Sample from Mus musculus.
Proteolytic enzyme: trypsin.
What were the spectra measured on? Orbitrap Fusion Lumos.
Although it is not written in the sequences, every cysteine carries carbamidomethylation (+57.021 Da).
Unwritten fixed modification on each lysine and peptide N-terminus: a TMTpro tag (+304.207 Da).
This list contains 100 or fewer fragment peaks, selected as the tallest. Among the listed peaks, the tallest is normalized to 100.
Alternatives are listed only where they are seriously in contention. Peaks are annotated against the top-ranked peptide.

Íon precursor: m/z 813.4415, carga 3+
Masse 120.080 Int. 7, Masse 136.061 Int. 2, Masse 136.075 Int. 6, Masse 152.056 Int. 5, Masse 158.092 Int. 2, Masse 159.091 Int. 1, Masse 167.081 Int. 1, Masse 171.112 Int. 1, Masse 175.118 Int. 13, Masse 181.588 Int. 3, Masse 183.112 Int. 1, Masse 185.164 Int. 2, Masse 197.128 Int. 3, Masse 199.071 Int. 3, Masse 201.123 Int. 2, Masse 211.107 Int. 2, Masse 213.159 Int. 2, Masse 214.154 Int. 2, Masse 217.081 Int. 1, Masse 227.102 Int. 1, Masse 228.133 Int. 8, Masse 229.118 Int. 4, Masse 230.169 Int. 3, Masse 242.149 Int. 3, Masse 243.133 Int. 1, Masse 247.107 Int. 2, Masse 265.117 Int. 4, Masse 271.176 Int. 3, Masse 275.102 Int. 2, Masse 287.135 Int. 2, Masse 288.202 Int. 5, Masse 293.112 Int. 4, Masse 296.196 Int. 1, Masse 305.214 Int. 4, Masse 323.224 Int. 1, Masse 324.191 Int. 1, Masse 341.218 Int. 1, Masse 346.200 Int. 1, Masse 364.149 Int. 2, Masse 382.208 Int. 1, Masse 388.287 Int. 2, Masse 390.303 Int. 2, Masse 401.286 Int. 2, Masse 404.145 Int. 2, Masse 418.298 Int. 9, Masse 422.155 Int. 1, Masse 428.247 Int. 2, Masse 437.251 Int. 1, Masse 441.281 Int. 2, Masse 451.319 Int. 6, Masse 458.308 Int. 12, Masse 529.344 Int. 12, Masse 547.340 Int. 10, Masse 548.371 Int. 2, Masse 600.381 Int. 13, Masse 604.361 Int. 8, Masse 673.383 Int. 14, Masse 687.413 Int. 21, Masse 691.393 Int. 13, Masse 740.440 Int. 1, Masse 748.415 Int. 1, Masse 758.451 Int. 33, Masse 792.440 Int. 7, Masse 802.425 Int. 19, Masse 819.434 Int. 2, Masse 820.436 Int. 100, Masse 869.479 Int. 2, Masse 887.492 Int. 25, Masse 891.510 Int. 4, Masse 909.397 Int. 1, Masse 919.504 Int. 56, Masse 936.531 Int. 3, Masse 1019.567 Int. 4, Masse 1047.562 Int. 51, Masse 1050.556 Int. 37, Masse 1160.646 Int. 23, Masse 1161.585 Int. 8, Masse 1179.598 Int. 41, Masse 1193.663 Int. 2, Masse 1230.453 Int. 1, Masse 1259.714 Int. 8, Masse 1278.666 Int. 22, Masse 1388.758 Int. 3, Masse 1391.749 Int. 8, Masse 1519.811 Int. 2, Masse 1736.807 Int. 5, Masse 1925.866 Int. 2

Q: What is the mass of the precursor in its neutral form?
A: Evaluating 3 × (m/z − 1.00728) gives 2437.303 Da.

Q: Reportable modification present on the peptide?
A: Negative.

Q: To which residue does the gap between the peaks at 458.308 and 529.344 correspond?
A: Peak-to-peak difference 71.036; matches alanine (A), residue mass 71.037.

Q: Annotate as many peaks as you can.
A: 820.436 -> b5, 919.504 -> b6, 1047.562 -> b7, 1179.598 -> y11, 1050.556 -> y10, 758.451 -> y8, 887.492 -> y9, 1160.646 -> b8, 1278.666 -> y12, 687.413 -> y7, 802.425 -> b5-H2O, 673.383 -> b4-H2O, 691.393 -> b4, 600.381 -> y6, 175.118 -> y1, 458.308 -> y4, 529.344 -> y5, 547.340 -> b2, 418.298 -> b1, 1391.749 -> y13, 1259.714 -> b9, 1161.585 -> y11-H2O, 228.133 -> int(VQ), 604.361 -> b3, 792.440 -> a5, 136.075 -> Y immonium, 288.202 -> y2, 229.118 -> int(EV), 265.117 -> int(EY-CO), 1019.567 -> a7, 891.510 -> a6, 293.112 -> int(EY), 305.214 -> cleaved tag, 242.149 -> int(QL), 271.176 -> y2-NH3, 1388.758 -> b10, 199.071 -> int(SE-H2O), 185.164 -> int(LV-CO), 214.154 -> int(QL-CO), 201.123 -> int(EV-CO), 869.479 -> y9-H2O, 1519.811 -> y14, 213.159 -> int(LV), 211.107 -> int(EV-H2O), 275.102 -> int(EY-H2O), 390.303 -> a1, 401.286 -> y3, 287.135 -> int(SAAG), 364.149 -> int(YEA), 404.145 -> int(EYE-H2O), 441.281 -> y4-NH3, 158.092 -> y1-NH3, 740.440 -> y8-H2O, 422.155 -> int(EYE), 341.218 -> int(VQL), 171.112 -> int(GL), 217.081 -> int(SE)

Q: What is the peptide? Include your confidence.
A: LEGSEVQLVEYEASAAGLIR
Est. probability: 0.99
Alternative assignments: none found

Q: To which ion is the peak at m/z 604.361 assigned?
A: Assignment for m/z 604.361: b3, i.e. the first 3 residues (LEG), charge 1+.

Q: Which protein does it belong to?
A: Dipeptidyl peptidase 3 (Dpp3, Q99KK7), residues 679 to 698.

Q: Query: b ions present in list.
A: b1, b2, b3, b4, b5, b6, b7, b8, b9 and b10.

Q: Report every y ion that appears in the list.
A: y1, y2, y3, y4, y5, y6, y7, y8, y9, y10, y11, y12, y13 and y14.